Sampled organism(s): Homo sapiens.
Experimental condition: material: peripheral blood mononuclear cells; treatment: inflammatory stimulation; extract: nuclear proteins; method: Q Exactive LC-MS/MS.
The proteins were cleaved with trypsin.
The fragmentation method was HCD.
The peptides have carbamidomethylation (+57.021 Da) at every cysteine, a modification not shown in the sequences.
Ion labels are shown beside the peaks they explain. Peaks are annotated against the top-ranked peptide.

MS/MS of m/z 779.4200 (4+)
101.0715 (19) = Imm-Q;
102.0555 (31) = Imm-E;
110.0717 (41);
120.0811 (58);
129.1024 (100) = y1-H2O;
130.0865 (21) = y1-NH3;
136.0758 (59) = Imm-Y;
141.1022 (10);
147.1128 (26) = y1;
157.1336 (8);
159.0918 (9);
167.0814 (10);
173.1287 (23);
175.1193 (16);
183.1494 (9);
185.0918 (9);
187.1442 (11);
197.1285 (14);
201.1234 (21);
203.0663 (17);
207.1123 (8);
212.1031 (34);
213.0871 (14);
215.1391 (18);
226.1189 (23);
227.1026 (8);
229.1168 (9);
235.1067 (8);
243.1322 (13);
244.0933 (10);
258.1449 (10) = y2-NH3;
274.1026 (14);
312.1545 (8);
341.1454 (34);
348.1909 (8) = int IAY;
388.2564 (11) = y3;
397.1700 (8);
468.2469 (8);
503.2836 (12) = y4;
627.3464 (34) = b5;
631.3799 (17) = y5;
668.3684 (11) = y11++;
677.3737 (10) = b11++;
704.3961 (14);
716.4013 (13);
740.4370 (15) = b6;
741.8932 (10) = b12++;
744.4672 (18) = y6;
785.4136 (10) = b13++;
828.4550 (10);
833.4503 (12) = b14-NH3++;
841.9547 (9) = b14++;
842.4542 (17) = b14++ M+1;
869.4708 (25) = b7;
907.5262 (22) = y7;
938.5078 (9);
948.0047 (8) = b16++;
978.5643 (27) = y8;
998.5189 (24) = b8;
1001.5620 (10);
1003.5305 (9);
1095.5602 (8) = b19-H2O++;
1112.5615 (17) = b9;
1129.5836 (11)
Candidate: LRELDLEENKLESLPN(+0.98)EIAYLKDLQK (confidence 75%); LRELDLEENKLESLPNEIAYLKDLQK at M+1 (confidence 25%)
Species: Homo sapiens